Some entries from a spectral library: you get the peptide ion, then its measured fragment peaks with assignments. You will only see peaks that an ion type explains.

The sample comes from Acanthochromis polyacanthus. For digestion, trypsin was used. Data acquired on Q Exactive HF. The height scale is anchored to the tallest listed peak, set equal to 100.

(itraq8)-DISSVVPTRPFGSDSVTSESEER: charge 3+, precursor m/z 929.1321
112.087 [5%] [Imm-R-NH3],
158.092 [4%] [y1-NH3],
175.119 [38%] [y1],
199.108 [2%] [internal PT],
217.082 [3%] [internal SE],
287.135 [5%] [y2-NH3],
304.161 [39%] [y2],
305.210 [5%] [intact tag],
355.209 [3%] [internal PTR],
420.237 [100%] [b1],
503.210 [2%] [y4-NH3],
505.327 [4%] [a2],
520.236 [19%] [y4],
533.322 [19%] [b2],
602.341 [5%] [b3-H2O],
620.354 [8%] [b3],
630.366 [5%] [b9^2+],
689.375 [5%] [b4-H2O],
707.385 [9%] [b4],
736.310 [3%] [y6],
788.443 [9%] [b5-H2O],
806.458 [14%] [b5],
837.355 [5%] [y7],
881.964 [9%] [b14^2+],
905.523 [26%] [b6],
923.454 [3%] [precursor-NH3^3+],
940.934 [7%] [y17^2+],
990.476 [4%] [y18^2+],
1023.459 [34%] [y9],
1083.517 [4%] [y20^2+],
1127.037 [11%] [y21^2+],
1183.585 [16%] [y22^2+],
1526.661 [14%] [y14],
1863.823 [3%] [y17-NH3]
Confidence: 0.99

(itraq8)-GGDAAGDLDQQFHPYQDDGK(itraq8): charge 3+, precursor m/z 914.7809
101.071 [14%] [Imm-Q],
110.072 [100%] [Imm-H],
229.118 [4%] [internal DL],
233.129 [9%] [internal PY-CO],
235.118 [10%] [internal HP],
244.093 [12%] [internal DQ],
257.140 [8%] [internal FH-CO],
261.122 [8%] [internal PY],
285.134 [4%] [internal FH],
305.211 [19%] [intact tag],
362.233 [18%] [b1],
372.149 [3%] [internal DQQ],
451.317 [11%] [y1],
504.208 [3%] [internal PYQD],
508.339 [44%] [y2],
534.281 [38%] [b3],
605.314 [16%] [b4],
619.238 [3%] [internal PYQDD],
623.370 [15%] [y3],
676.359 [21%] [b5],
738.391 [10%] [y4],
848.405 [42%] [b7],
866.442 [7%] [y5],
961.492 [16%] [b8],
1029.513 [11%] [y6],
1076.513 [36%] [b9],
1126.564 [69%] [y7],
1204.586 [11%] [b10],
1263.605 [4%] [y8],
1332.622 [14%] [b11],
1451.699 [3%] [a12],
1479.698 [14%] [b12],
1616.746 [7%] [b13]
Confidence: 0.99

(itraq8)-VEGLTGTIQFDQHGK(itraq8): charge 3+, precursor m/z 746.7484
101.071 [19%] [Imm-Q],
102.056 [5%] [Imm-E],
110.072 [100%] [Imm-H],
305.210 [34%] [intact tag],
404.279 [41%] [b1],
451.318 [46%] [y1],
508.338 [43%] [y2],
533.324 [12%] [b2],
590.342 [7%] [b3],
645.392 [18%] [y3],
703.423 [16%] [b4],
804.469 [7%] [b5],
861.491 [7%] [b6],
944.528 [14%] [b7-H2O],
962.544 [14%] [b7],
1035.548 [6%] [y6],
1146.580 [5%] [y7-NH3]
Confidence: 0.99